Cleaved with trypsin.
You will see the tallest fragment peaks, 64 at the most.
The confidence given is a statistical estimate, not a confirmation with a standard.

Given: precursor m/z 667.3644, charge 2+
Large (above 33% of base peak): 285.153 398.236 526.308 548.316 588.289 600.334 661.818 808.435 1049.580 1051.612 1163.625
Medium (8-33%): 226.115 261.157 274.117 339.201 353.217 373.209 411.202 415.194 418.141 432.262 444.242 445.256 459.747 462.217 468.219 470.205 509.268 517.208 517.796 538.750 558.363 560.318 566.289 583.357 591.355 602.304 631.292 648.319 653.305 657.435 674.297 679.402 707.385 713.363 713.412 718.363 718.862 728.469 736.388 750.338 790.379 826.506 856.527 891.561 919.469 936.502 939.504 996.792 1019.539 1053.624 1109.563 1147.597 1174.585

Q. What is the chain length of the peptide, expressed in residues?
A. 10 residues in total.

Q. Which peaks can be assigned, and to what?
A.
- 526.308: b4
- 1163.625: y9
- 285.153: b2
- 808.435: y6
- 1049.580: y8
- 398.236: b3
- 432.262: y3
- 707.385: y5
- 560.318: y4
- 936.502: y7
- 919.469: y7-17
- 459.747: y7-18^2
- 462.217: int(FQW)
- 509.268: b4-17

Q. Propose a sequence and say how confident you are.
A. {"[Carbamidomethyl]-LNLQTFQWVK": "90%"}

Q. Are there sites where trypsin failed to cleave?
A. None present.

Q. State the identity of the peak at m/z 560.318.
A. For m/z 560.318, the assignment is y4: the last 4 residues (QWVK), charge 1+.